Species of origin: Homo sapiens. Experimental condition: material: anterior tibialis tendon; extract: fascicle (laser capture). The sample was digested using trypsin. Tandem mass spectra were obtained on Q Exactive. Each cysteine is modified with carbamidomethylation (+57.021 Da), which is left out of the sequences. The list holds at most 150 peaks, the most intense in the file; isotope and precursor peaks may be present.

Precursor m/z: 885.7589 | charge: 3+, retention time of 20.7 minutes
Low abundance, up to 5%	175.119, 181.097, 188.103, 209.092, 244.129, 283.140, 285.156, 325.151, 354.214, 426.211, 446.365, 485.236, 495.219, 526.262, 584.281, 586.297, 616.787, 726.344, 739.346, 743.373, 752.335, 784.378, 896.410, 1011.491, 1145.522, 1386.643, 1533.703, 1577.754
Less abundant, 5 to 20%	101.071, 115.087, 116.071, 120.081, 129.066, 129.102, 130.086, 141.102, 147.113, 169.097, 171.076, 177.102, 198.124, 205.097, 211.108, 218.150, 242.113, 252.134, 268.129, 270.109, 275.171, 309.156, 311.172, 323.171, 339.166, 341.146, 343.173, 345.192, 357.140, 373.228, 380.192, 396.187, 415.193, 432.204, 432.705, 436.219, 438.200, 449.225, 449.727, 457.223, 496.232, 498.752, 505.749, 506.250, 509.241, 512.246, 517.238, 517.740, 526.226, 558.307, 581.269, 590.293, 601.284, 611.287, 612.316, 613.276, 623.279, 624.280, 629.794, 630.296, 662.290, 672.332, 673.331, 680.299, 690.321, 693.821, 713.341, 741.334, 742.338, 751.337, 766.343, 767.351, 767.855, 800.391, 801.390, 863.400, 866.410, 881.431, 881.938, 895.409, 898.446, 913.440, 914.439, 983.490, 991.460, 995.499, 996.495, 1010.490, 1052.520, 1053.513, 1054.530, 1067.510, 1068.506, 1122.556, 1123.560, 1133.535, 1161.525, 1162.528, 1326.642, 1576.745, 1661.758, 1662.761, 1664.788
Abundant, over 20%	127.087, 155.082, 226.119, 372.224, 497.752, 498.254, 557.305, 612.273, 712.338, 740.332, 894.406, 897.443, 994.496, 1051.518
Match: no confident match
Observed mass: 2654.255 Da